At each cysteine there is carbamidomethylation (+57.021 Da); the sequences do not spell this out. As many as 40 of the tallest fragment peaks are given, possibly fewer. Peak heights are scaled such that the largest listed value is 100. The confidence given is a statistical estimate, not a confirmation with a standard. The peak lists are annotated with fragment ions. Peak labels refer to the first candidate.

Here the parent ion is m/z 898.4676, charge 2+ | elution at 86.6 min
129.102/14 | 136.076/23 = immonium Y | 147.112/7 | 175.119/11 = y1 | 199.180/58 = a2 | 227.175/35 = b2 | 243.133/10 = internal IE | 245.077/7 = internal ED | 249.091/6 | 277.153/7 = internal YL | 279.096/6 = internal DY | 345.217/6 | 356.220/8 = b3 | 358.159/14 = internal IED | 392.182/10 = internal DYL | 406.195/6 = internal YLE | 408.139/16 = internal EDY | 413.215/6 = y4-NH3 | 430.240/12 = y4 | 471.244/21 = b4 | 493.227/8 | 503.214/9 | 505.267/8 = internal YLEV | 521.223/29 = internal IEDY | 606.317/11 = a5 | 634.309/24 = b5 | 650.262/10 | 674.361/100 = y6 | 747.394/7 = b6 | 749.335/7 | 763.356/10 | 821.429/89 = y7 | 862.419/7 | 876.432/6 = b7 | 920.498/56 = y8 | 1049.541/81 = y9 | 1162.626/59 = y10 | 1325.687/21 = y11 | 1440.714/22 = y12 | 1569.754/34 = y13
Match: IIEDYLEVFPFGPTR
Estimated confidence: very high
Mass error: +0.8 ppm; Protein's organism: Nasonia vitripennis; Neutral mass: 1794.921 Da; Order taken from the database: P10-F11, G12-T14

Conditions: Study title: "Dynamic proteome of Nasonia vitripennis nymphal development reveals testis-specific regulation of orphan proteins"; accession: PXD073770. Derived from Nasonia vitripennis. The digesting enzyme was trypsin. Data were collected on Q Exactive HF.